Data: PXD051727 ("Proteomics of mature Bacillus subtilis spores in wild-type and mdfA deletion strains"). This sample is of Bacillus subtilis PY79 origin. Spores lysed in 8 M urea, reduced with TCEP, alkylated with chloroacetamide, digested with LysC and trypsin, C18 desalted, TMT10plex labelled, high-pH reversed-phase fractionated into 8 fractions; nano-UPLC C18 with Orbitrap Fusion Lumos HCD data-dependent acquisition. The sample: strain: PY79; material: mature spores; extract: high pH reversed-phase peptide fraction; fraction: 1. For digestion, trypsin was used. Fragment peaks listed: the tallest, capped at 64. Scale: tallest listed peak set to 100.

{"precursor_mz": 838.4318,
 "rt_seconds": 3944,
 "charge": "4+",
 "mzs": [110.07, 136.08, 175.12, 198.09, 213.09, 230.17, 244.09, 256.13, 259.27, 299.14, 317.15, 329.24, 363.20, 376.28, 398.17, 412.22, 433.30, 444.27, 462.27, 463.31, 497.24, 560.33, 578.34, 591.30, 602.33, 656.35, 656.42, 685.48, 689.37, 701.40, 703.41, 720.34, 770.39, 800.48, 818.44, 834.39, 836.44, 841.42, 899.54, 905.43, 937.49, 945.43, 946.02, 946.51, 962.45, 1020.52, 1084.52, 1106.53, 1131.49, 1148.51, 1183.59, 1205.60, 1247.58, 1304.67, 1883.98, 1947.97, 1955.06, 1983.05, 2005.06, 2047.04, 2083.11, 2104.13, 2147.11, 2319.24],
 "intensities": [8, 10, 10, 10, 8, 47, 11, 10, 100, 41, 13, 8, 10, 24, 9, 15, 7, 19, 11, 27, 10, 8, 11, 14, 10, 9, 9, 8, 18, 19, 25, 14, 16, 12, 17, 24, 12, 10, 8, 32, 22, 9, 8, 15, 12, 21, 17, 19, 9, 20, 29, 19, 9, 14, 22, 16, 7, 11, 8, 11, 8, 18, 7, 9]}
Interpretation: [TMT6plex]-VDM[Oxidation]ENAGADVVDK[TMT6plex]EVVVC[Carbamidomethyl]QDQLVTSR
Reliability: firm, 99%
Next best: n/a
Modifications: a TMT 6/10/11-plex tag on the N-terminus, oxidation on M3, a TMT 6/10/11-plex tag on K13 and carbamidomethylation on C18; Bonds covered: 20 of 25; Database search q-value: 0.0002; Protein: General stress protein 18 (yfkM, P80876); Protein's organism: Bacillus subtilis; Order taken from the database: A8-D9, D12-E14, Q21-L22, T24-S25
Ions assigned: 175.12 -> y1+ +R, 363.20 -> y3+ +TS, 462.27 -> y4+ +V, 703.41 -> y6+ +QL, 818.44 -> y7+ +D, 946.51 -> y8+ +Q, 1106.53 -> y9+ +C[Carbamidomethyl], 1205.60 -> y10+ +V, 1304.67 -> y11+ +V, 2005.06 -> y15+, 2104.13 -> y16+ +V, 329.24 -> b1+ +[TMT6plex]-V, 444.27 -> b2+ +D, 591.30 -> b3+ +M[Oxidation], 720.34 -> b4+ +E, 834.39 -> b5+ +N, 905.43 -> b6+ +A, 962.45 -> b7+ +G, 1148.51 -> b9+ +AD, 1247.58 -> b10+ +V, 1947.97 -> b14+, 2047.04 -> b15+ +V, 656.35 -> b4-CH4SO+, 770.39 -> b5-CH4SO+, 841.42 -> b6-CH4SO+, 945.43 -> b7-NH3+, 1084.52 -> b9-CH4SO+, 1131.49 -> b9-NH3+, 1183.59 -> b10-CH4SO+, 1883.98 -> b14-CH4SO+, 1983.05 -> b15-CH4SO+, 244.09 -> int GAD, 602.33 -> int DK[TMT6plex]E, 701.40 -> int VDK[TMT6plex]E, 230.17 -> whole tag